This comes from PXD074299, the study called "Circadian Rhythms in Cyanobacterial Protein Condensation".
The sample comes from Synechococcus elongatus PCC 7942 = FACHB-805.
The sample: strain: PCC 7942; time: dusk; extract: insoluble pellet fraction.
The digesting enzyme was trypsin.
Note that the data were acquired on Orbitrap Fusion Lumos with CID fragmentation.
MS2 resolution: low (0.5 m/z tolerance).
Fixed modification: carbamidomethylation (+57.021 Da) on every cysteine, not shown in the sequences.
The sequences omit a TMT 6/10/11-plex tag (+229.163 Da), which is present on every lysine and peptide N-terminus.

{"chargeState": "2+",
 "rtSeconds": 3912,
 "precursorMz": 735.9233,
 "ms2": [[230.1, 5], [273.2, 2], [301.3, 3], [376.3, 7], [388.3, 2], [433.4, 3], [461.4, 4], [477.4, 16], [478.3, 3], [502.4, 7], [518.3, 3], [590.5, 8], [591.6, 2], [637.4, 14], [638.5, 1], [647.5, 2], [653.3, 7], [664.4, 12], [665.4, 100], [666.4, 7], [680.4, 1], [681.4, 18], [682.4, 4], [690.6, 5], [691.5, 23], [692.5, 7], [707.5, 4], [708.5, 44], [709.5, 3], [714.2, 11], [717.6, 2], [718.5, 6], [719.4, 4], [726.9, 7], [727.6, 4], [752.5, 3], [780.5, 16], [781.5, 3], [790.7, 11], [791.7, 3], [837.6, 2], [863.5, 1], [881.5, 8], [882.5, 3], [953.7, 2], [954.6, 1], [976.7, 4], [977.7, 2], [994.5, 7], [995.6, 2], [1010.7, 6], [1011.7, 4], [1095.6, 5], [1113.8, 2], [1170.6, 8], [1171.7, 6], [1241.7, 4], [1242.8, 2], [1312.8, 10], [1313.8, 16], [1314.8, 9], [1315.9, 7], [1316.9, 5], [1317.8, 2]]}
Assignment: ACGYVTITK (prob. 0.99)
Modified residues: only the fixed ones; Molecular formula: C60[13C]8H113N13[15N]2O18S; Calculated monoisotopic mass: 1469.8318 Da; Precursor mass error: +0.2 ppm; Matched intensity: 39%; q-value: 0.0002; Species: Synechococcus elongatus; Neutral mass: 1469.832 Da; Residues whose order the peaks leave open: none
Assignments:
  691.5 y4
  681.4 b4
  477.4 y2
  780.5 b5
  790.7 y5
  1170.6 y8
  881.5 b6
  590.5 y3
  994.5 b7
  376.3 y1
  692.5 y4 13C
  1010.7 y7
  1171.7 y8 13C
  1095.6 b8
  976.7 b7-H2O
  461.4 b2
  682.4 b4 13C
  1011.7 y7 13C
  882.5 b6 13C
  518.3 b3
  478.3 y2 13C
  301.3 b1
  781.5 b5 13C
  791.7 y5 13C
  433.4 a2
  752.5 a5
  953.7 y6
  995.6 b7 13C
  591.6 y3 13C
  977.7 b7-H2O 13C
  954.6 y6 13C
  863.5 b6-H2O